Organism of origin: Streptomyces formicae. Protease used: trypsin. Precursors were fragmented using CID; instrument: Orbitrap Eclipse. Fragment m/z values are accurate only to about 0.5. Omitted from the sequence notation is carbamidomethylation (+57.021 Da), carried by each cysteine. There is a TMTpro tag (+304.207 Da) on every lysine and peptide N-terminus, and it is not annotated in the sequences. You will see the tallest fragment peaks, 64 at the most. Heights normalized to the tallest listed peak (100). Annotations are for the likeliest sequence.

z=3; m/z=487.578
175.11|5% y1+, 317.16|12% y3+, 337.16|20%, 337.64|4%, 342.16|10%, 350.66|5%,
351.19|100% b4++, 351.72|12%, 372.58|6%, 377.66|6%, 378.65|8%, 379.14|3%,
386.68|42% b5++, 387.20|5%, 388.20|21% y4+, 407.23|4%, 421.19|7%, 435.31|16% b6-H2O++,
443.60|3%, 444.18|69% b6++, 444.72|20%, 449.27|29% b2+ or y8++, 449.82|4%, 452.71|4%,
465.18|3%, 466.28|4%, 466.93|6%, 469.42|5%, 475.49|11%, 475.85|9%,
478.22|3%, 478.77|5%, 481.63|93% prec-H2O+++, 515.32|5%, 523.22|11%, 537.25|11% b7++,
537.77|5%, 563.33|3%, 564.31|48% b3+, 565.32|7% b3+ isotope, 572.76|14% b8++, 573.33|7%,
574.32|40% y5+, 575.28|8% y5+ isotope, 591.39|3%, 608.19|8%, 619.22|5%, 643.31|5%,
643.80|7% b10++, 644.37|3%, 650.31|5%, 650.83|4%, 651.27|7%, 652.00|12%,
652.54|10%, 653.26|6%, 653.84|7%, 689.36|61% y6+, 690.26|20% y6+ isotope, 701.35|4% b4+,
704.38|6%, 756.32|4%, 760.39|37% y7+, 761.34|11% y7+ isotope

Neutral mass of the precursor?
The m/z less the proton mass (1.00728), all multiplied by 3, is 1459.712 Da.

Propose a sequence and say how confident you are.
SGDHADWAAAR
Certainty: 99%

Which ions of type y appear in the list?
y1, y3, y4, y5, y6 and y7.

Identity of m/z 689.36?
At m/z 689.36 the ion is y6+, which denotes the last 6 residues (DWAAAR), charge 1+.

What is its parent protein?
Maltodextrin glucosidase (KY5_1495c, A0A291Q4T6), residues 1005 to 1015.